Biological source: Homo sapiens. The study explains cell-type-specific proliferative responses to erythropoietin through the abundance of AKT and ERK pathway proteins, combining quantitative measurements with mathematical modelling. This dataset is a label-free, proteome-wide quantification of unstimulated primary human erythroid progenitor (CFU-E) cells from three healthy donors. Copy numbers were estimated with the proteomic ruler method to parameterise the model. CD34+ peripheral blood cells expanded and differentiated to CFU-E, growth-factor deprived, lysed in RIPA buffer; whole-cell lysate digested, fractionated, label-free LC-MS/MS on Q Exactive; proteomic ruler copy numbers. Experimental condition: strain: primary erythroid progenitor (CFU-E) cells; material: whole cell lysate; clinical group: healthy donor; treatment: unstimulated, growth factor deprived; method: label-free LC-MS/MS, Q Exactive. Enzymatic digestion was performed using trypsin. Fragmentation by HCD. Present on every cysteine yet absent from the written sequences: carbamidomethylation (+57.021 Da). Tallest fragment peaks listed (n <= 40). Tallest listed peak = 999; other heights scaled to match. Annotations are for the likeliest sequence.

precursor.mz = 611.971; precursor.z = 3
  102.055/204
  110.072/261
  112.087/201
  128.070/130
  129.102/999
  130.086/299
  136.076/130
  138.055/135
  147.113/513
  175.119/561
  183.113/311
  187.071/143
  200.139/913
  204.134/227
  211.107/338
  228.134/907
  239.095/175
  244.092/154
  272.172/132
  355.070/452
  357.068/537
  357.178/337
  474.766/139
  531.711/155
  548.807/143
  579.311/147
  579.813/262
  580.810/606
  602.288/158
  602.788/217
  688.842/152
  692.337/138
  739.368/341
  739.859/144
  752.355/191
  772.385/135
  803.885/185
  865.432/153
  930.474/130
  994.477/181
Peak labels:
m/z 102.055: immonium E
m/z 112.087: immonium R-NH3
m/z 175.119: y1
m/z 200.139: a2
m/z 211.107: b2-NH3
m/z 228.134: b2
m/z 357.178: b3
m/z 474.766: y7 2+
m/z 548.807: y9-CH4SO 2+
m/z 580.810: y9 2+
m/z 688.842: y11 2+
m/z 692.337: y5
m/z 739.368: y12 2+
m/z 803.885: y13 2+
Putative peptide: LNETTDPDKKQM[Oxidation]LER
Confidence: very strong
Alternatives: none
Modified residues: oxidation on M12; Molecular formula: C75H128N22O29S; Explained intensity: 44%; Cleavages seen: 7 of 14; Observed mass: 1832.891 Da; Order taken from the database: L1-N2, T5-D6, P7-D8, Q11-E14